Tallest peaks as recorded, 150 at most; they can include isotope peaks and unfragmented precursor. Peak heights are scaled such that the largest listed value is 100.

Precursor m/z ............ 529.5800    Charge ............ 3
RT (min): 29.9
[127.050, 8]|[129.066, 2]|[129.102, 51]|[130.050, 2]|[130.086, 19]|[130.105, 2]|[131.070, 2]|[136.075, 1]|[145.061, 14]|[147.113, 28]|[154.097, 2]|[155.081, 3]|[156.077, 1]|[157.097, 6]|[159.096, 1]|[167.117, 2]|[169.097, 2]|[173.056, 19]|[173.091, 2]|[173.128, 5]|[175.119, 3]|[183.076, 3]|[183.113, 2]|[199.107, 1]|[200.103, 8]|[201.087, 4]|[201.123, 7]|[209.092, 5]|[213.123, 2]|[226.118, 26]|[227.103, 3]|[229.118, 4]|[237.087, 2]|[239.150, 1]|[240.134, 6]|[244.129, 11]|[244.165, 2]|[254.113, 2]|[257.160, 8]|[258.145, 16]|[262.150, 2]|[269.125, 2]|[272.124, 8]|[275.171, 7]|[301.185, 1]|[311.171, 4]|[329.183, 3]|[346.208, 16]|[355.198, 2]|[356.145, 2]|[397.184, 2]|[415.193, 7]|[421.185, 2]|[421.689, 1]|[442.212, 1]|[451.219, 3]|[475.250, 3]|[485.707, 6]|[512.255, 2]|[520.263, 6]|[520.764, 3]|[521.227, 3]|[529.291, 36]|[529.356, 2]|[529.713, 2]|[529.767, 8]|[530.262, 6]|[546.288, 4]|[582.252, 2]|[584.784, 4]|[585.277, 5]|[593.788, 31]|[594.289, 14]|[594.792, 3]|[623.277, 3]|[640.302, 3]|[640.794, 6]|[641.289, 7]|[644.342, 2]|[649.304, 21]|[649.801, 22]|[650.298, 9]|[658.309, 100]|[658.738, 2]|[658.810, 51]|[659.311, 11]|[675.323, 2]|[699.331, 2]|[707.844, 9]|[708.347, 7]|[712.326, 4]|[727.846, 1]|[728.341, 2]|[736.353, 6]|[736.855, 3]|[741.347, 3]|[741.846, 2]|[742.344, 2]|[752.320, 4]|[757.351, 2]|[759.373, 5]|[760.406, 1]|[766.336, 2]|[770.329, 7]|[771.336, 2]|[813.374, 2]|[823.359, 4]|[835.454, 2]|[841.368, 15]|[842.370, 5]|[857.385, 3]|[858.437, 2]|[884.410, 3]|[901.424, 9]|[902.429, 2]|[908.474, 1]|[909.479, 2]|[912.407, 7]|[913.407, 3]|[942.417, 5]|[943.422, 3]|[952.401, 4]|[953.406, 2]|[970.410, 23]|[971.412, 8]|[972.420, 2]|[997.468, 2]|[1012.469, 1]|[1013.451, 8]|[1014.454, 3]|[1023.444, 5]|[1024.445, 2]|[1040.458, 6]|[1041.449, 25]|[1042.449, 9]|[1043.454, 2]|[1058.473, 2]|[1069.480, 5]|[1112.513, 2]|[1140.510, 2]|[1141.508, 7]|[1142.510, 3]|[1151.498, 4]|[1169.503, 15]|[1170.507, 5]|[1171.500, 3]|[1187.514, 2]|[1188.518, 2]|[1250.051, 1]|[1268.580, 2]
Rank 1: DGVEERPEEAEAQK, 99%
Elemental formula: C64H103N19O28
Calculated monoisotopic mass: 1585.7220 Da
Mass error: -2.4 ppm
Intensity explained: 65%
Cleavages seen: 11 of 13
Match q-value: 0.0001
Neutral mass: 1585.718 Da
Stretches of unproven order: E5-R6, P7-E8
Assigned peaks:
658.309,y11++
129.102,y1-H2O
658.810,y11++ isotope
593.788,y10++
147.113,y1
1041.449,b9
649.801,y11-NH3++
649.304,y11-H2O++
130.086,y1-NH3
173.056,b2
258.145,y2-NH3
346.208,y3
145.061,a2
594.289,y10++ isotope
659.311,y11++ 2nd isotope
244.129,a3
1042.449,b9 isotope
650.298,y11-NH3++ isotope
707.844,y12++
901.424,y8
200.103,int(AQ)
257.160,y2-H2O
1013.451,a9
272.124,b3
708.347,y12++ isotope
275.171,y2
912.407,b8
415.193,int(EER)
201.123,int(VE-CO)
157.097,int(GV)
520.263,y9-H2O++
736.353,y13++
1023.444,b9-H2O
585.277,y10-NH3++
209.092,int(PE-H2O)
201.087,int(EA)
584.784,y10-H2O++
546.288,y5
229.118,int(VE)
521.227,b9++
329.183,y3-NH3
913.407,b8 isotope
227.103,int(PE)
475.250,y4
183.076,int(EA-H2O)
520.764,y9-H2O++ isotope
594.792,y10++ 2nd isotope
1014.454,a9 isotope
451.219,y8++
736.855,y13++ isotope
884.410,a8
902.429,y8 isotope
766.336,b7-NH3
699.331,y12-NH3++
173.091,int(EA-CO)
130.105,y1-H2O isotope
254.113,b3-H2O
356.145,int(PEE)
397.184,int(EER-H2O)
728.341,y13-NH3++ isotope
1024.445,b9-H2O isotope
1043.454,b9 2nd isotope
199.107,int(PE-CO)
727.846,y13-NH3++
442.212,y8-H2O++

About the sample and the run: In terms of species, the sample is from Marchantia polymorpha. The protein sample was treated with trypsin for digestion. Spectra were recorded on Orbitrap Exploris 480 using HCD fragmentation.